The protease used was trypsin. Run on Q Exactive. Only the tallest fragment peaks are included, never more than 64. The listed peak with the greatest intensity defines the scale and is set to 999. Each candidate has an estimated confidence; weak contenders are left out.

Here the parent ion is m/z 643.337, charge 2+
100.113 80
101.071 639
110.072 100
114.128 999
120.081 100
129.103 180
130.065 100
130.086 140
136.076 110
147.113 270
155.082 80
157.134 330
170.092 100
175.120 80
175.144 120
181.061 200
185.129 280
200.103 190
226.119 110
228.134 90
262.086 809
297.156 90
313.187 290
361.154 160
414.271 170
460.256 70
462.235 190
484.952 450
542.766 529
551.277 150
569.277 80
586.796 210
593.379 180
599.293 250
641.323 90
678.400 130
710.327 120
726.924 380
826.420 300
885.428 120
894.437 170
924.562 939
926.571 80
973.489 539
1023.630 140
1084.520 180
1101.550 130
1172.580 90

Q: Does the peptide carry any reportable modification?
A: No, none.

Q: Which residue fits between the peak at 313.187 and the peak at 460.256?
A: The gap amounts to 147.069; the matching residue is phenylalanine (F) at residue mass 147.068.

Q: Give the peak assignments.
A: Q immonium = 101.071, H immonium = 110.072, F immonium = 120.081, y1-H2O = 129.103, y1-NH3 = 130.086, y1 = 147.113, a2 = 157.134, b2 = 185.129, b3 = 313.187, b4 = 460.256, y3 = 462.235, y8-NH3++ = 542.766, y8++ = 551.277, y9++ = 586.796, y4 = 599.293, y5-NH3 = 710.327, y6 = 826.420, y7 = 973.489, y8-NH3 = 1084.520, y8 = 1101.550, y9 = 1172.580

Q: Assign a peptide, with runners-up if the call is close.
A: {"LAQFVQHWEK": "very high, 99%"}

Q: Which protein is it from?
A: Spectrin alpha chain, erythrocytic 1 (Spta1, P08032), residues 1792 to 1801.